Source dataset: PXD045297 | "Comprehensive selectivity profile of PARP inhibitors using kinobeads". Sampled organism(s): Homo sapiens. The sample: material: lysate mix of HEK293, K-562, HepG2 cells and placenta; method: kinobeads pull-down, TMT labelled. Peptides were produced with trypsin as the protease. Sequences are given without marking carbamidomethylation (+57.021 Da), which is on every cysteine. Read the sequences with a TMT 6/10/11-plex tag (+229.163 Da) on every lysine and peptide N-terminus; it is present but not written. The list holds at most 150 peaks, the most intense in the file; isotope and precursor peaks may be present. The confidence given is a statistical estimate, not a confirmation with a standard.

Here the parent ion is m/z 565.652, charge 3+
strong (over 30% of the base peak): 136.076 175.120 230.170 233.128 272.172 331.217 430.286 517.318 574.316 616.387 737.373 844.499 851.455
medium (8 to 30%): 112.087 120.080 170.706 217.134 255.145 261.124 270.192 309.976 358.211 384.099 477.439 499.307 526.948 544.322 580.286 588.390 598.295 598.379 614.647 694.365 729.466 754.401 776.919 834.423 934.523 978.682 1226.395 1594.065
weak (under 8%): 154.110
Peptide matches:
1. TVSVLDPYYRPR - secure, 99%
Molecular formula: C75[13C]4H124N19[15N]O21
Backbone bonds with an ion: 9 of 11
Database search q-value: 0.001
Protein: Dual specificity testis-specific protein kinase 2 (TESK2, Q96S53)
Protein positions: 379-390
Organism: Homo sapiens
Order not fixed by the main ion series: Y8-R10
Assigned peaks: immonium R-NH3 (112.087), immonium Y (136.076), y1+ (175.120), tag ion (230.170), int PY-CO (233.128), y2-NH3+ (255.145), int PY (261.124), y2+ (272.172), b1+ (331.217), b2+ (430.286), b3-H2O+ (499.307), b3+ (517.318), int PYYR (580.286), a4+ (588.390), b4-H2O+ (598.379), b4+ (616.387), b5+ (729.466), y5-NH3+ (737.373), y5+ (754.401), y6-NH3+ (834.423), b6+ (844.499), y6+ (851.455)